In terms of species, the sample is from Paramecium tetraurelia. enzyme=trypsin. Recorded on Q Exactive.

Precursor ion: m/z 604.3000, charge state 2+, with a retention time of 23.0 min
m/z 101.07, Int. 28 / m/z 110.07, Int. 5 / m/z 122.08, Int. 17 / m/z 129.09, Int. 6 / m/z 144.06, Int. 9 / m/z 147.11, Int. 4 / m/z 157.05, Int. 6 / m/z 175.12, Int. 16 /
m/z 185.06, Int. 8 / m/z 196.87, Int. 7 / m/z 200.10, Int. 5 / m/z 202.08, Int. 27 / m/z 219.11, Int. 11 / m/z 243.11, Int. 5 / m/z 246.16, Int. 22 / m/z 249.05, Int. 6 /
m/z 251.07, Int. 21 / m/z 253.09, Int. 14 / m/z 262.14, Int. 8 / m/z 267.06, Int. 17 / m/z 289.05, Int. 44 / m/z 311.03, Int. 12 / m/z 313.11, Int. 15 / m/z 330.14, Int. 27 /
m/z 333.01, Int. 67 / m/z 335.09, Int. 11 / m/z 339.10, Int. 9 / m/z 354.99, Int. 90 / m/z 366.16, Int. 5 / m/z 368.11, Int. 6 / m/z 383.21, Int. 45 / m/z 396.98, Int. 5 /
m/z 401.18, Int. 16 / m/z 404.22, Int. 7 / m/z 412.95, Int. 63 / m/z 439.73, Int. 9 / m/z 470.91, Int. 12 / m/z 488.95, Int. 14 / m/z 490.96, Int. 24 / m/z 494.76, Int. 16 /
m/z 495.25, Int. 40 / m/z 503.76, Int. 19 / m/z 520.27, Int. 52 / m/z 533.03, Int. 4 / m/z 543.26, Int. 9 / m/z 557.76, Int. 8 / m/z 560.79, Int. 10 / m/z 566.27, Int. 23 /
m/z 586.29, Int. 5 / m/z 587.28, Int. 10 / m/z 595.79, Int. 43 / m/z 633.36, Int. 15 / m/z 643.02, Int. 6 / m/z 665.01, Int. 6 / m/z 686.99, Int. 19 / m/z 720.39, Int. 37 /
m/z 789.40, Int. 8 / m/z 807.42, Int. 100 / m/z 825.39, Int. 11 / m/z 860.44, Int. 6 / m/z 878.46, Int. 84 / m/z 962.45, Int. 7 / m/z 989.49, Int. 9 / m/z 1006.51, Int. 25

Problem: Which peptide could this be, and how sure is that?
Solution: SNQASSIHHAR, probability 99%

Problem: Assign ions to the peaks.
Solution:
Imm-Q 101.07
Imm-H 110.07
y1 175.12
b2-NH3 185.06
internal QA 200.10
b2 202.08
internal NQ 243.11
y2 246.16
b3-NH3 313.11
b3 330.14
y3 383.21
b4 401.18
y7^2 404.22
y8^2 439.73
y9-H2O^2 494.76
y9-NH3^2 495.25
y9^2 503.76
y4 520.27
y10^2 560.79
precursor-NH3^2 595.79
y5 633.36
y6 720.39
y7 807.42
b8 825.39
y8-H2O 860.44
y8 878.46
b9 962.45
y9-NH3 989.49
y9 1006.51